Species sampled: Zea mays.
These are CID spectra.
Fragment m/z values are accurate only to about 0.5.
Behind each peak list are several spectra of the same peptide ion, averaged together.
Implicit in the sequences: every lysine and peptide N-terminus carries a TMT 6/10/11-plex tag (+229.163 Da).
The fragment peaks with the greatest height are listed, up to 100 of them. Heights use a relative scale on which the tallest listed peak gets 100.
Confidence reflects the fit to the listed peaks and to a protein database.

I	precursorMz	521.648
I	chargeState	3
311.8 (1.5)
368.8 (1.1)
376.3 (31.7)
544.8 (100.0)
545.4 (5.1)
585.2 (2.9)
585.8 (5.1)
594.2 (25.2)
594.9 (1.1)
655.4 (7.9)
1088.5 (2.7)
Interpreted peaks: 544.8 b9++, 376.3 y1, 594.2 b10++, 655.4 b5, 585.2 b10-H2O++, 1088.5 b9
Assignment: AGIALN(+0.98)GNFVK 95%
Modified residues: deamidation on N6; Formula: C66[13C]8H121N15[15N]2O19; Calculated mass: 1561.9234 Da; Backbone bonds with an ion: 3 of 10; Protein match: Glyceraldehyde-3-phosphate dehydrogenase 3, cytosolic (GAPC3, Q43247); Species: Zea mays; Residues the ladder does not order: A1-L5, N6-F9